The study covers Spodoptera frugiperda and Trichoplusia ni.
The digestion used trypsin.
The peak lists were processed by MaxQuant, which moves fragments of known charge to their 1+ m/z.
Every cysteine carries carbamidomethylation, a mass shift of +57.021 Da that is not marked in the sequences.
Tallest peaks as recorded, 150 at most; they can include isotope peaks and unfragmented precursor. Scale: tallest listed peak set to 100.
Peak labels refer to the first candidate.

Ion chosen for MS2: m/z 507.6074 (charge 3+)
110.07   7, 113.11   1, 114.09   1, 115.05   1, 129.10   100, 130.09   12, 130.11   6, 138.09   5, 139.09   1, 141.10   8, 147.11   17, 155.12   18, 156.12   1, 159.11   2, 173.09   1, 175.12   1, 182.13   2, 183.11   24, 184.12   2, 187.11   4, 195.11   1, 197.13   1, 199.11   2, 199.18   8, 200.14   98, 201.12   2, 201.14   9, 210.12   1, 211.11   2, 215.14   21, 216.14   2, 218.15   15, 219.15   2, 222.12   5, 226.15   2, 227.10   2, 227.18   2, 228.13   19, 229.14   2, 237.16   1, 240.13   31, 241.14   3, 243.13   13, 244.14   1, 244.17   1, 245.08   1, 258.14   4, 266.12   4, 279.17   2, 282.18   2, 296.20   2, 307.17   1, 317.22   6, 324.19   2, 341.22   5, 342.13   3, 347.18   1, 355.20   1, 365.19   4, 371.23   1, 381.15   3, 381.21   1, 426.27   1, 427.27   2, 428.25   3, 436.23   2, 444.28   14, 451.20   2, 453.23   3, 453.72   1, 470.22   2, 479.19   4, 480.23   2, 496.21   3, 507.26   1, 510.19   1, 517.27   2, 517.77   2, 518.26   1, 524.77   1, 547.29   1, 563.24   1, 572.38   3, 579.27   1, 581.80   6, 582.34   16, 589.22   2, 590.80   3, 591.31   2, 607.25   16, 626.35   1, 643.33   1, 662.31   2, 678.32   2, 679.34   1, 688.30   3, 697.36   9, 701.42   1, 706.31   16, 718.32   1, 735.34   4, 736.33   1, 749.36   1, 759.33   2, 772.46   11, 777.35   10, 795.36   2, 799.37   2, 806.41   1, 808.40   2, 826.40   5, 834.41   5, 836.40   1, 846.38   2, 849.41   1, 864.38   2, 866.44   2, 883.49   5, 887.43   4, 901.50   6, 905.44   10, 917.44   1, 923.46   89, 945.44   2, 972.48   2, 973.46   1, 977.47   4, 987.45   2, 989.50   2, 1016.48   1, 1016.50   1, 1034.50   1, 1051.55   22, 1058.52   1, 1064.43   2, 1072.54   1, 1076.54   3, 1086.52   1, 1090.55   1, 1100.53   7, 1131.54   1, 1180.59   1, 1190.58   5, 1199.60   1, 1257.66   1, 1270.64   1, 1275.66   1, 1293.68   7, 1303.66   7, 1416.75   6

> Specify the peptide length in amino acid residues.
13 residues.

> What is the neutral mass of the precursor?
(m/z − 1.00728) × 3 = 1519.800 Da.

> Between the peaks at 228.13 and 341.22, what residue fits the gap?
That is a gap of 113.09, so it matches leucine or isoleucine (L/I) (residue mass 113.08).

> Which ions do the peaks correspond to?
110.07 imm(H) | 129.10 y1-H2O | 130.09 y1-NH3 | 130.11 y1-H2O M+1 | 147.11 y1 | 159.11 y3 2+ | 199.11 PE-CO internal | 199.18 LI-CO internal | 200.14 a2 | 201.12 y2-NH3 | 201.14 a2 M+1 | 210.12 b2-H2O | 211.11 b2-NH3 | 215.14 IE-CO internal | 216.14 IE-CO internal M+1 | 218.15 y2 | 219.15 y2 M+1 | 226.15 KP internal | 227.10 PE internal | 227.18 LI internal | 228.13 b2 | 229.14 b2 M+1 | 240.13 EK-H2O internal | 241.14 EK-H2O internal M+1 | 243.13 IE internal | 244.14 IE internal M+1 | 245.08 ED internal | 258.14 EK internal | 266.12 HQ internal | 317.22 y3 | 324.19 b3-NH3 | 341.22 b3 | 342.13 PED internal | 355.20 EKP internal | 365.19 HQV internal | 371.23 IEK internal | 381.15 DHQ internal | 427.27 y4-H2O | 428.25 y4-NH3 | 436.23 HQVA internal | 453.23 b4-NH3 | 453.72 y8-NH3 2+ | 470.22 KPED internal | 479.19 PEDH internal | 510.19 EDHQ internal | 517.27 y9-H2O 2+ | 517.77 y9-NH3 2+ | 581.80 y10-H2O 2+ | 582.34 y5 | 590.80 y10 2+ | 607.25 PEDHQ internal | 643.33 b11-H2O 2+ | 679.34 b12-NH3 2+ | 697.36 y6 | 706.31 PEDHQV internal | 808.40 y7-H2O | 826.40 y7 | 905.44 y8-H2O | 923.46 y8 | 1051.55 y9 | 1058.52 b9-H2O | 1076.54 b9 | 1180.59 y10 | 1275.66 y11-H2O | 1293.68 y11 | 1303.66 b11

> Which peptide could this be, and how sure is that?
{"NLIEKPEDHQVAK": "almost certain, 99%"}